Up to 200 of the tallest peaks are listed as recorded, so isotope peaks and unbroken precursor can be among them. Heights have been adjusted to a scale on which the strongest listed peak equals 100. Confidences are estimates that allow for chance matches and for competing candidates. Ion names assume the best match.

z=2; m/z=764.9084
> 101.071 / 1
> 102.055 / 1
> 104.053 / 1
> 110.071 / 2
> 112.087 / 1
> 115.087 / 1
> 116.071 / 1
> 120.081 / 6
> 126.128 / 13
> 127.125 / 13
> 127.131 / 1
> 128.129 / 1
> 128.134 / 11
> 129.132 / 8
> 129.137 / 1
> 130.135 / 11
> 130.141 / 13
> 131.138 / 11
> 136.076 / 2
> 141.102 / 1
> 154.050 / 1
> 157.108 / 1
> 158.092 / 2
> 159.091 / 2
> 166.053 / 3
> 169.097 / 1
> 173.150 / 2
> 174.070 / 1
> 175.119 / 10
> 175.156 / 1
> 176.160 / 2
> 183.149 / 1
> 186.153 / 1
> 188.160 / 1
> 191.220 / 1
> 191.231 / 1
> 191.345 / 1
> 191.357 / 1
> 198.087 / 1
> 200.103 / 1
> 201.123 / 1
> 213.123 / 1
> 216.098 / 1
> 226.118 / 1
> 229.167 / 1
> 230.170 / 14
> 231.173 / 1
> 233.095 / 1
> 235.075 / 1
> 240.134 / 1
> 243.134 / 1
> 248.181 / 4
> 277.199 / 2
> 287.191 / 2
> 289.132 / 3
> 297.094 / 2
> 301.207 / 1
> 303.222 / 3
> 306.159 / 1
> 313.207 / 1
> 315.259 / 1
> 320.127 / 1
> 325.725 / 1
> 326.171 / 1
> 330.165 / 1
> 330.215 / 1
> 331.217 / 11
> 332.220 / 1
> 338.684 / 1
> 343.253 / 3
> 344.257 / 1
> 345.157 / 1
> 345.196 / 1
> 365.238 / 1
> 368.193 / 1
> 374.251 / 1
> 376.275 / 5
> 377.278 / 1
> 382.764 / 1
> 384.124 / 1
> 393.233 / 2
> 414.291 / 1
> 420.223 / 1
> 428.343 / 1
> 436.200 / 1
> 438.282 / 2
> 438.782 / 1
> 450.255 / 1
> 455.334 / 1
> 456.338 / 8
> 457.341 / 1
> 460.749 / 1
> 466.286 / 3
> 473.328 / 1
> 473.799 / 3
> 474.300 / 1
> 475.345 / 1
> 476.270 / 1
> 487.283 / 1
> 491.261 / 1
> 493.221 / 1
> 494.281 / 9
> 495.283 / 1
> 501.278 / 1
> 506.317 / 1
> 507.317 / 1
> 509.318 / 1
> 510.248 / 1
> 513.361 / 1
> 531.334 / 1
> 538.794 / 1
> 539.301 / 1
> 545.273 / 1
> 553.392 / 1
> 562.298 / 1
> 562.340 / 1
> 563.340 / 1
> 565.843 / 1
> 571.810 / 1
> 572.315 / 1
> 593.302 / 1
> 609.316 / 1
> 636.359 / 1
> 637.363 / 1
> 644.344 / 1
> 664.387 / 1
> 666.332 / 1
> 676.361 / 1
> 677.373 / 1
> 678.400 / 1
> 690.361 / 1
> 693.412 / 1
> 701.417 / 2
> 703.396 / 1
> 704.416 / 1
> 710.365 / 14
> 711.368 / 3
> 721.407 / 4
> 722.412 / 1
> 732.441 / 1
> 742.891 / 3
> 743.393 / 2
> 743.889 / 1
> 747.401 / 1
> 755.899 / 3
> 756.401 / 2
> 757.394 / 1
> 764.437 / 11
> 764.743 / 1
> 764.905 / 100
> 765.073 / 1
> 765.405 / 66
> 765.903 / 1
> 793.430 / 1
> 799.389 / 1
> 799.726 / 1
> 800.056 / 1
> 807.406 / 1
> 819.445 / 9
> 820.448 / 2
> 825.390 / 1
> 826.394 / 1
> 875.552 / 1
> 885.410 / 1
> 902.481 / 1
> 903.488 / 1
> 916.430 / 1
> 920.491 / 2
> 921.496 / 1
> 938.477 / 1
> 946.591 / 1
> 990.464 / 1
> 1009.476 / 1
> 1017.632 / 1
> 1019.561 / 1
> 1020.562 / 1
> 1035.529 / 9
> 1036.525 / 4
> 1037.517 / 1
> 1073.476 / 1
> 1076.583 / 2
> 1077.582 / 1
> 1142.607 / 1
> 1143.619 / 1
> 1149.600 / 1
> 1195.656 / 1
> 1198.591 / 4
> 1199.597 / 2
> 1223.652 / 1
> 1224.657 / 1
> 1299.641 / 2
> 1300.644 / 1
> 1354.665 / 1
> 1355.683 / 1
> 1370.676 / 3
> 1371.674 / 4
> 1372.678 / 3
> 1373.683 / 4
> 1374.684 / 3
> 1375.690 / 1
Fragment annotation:
M immonium 104.053
R-NH3 immonium 112.087
F immonium 120.081
reporter ion 126.128
reporter ion 127.125
reporter ion 127.131
reporter ion 128.129
reporter ion 128.134
reporter ion 129.132
reporter ion 129.137
reporter ion 130.135
reporter ion 130.141
reporter ion 131.138
Y immonium 136.076
y1-H2O 157.108
y1-NH3 158.092
y1 175.119
int. TV 201.123
tag ion 230.170
tag ion M+1 231.173
y2-NH3 289.132
a1 303.222
y2 306.159
int. PLD 326.171
int. LDT 330.165
b1 331.217
b1 M+1 332.220
y3-NH3 436.200
a2 466.286
b2-H2O 476.270
y4-NH3 493.221
b2 494.281
b2 M+1 495.283
y4 510.248
a3 563.340
y5 609.316
b4 704.416
y6 710.365
y6 M+1 711.368
prec-H2O²⁺ 755.899
prec-H2O²⁺ M+1 756.401
prec²⁺ 764.905
prec²⁺ M+1 765.405
prec²⁺ M+2 765.903
b5 819.445
b5 M+1 820.448
y7 825.390
y7 M+1 826.394
b6-H2O 902.481
b6-H2O M+1 903.488
b6 920.491
b6 M+1 921.496
y8 938.477
b7 1019.561
b7 M+1 1020.562
y9 1035.529
y9 M+1 1036.525
b8 1076.583
b8 M+1 1077.582
a9 1195.656
y10 1198.591
y10 M+1 1199.597
b9 1223.652
b9 M+1 1224.657
Candidate: (tmt)-TYPLDTVGFMR
Estimated confidence: almost certain
Elemental formula: C67[13C]4H110N15[15N]O19S
Monoisotopic mass: 1527.7958 Da
Species: Oceanidesulfovibrio marinus
Neutral mass: 1527.802 Da
Residues whose order the peaks leave open: none

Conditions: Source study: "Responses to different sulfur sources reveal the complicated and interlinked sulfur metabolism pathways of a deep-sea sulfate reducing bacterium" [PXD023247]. Biological source: Oceanidesulfovibrio marinus. Recorded for this sample: run type: fraction series; strain: CS1; material: cells. Cleavage enzyme: trypsin. Tandem mass spectra were obtained on Q Exactive Plus by means of HCD fragmentation.